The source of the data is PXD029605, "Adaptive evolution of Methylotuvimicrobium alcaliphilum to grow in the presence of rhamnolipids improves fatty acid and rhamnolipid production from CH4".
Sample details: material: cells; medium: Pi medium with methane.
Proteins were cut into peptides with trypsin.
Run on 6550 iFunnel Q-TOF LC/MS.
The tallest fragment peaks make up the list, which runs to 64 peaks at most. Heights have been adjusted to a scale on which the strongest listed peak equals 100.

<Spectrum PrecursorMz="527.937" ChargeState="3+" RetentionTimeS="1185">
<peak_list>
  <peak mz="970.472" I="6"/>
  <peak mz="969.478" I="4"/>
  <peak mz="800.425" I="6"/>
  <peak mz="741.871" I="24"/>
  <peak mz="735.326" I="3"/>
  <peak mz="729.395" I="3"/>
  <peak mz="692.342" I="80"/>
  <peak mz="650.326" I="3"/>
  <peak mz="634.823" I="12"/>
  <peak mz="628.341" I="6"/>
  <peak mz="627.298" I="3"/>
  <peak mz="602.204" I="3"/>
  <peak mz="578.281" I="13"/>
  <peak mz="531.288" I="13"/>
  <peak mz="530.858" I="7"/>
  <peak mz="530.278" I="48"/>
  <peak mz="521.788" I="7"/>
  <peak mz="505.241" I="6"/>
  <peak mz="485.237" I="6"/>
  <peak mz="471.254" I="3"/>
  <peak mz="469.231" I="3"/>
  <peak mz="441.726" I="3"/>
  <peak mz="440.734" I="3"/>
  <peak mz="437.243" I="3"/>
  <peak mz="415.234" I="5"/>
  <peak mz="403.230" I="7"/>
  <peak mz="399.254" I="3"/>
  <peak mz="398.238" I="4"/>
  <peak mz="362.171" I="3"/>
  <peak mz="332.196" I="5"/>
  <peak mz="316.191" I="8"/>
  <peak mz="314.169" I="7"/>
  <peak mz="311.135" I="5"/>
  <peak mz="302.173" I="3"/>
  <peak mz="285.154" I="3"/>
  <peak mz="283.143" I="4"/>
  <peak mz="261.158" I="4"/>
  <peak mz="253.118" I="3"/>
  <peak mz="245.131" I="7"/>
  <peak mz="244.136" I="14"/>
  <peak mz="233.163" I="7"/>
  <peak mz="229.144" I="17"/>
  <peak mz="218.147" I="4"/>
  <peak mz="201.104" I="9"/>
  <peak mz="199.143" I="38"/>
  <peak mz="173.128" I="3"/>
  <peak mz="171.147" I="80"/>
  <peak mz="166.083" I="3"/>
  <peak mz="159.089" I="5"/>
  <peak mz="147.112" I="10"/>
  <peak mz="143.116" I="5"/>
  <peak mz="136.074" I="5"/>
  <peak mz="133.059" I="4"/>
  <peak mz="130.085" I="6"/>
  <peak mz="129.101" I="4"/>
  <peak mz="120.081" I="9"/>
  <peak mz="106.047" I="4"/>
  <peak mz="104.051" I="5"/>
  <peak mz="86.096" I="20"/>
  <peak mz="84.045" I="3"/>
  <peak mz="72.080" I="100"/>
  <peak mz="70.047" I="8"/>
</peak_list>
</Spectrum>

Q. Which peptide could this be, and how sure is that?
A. VVDIWSHANDQVAK
ID confidence: 99%

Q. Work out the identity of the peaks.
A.
72.080 imm(V)
84.045 imm(Q-NH3)
86.096 imm(L/I)
129.101 y1-H2O
130.085 y1-NH3
147.112 y1
159.089 imm(W)
171.147 a2
199.143 b2
218.147 y2
314.169 b3
441.726 y8^2
485.237 y9^2
578.281 y10^2
634.823 y11^2
692.342 y12^2
741.871 y13^2
969.478 y9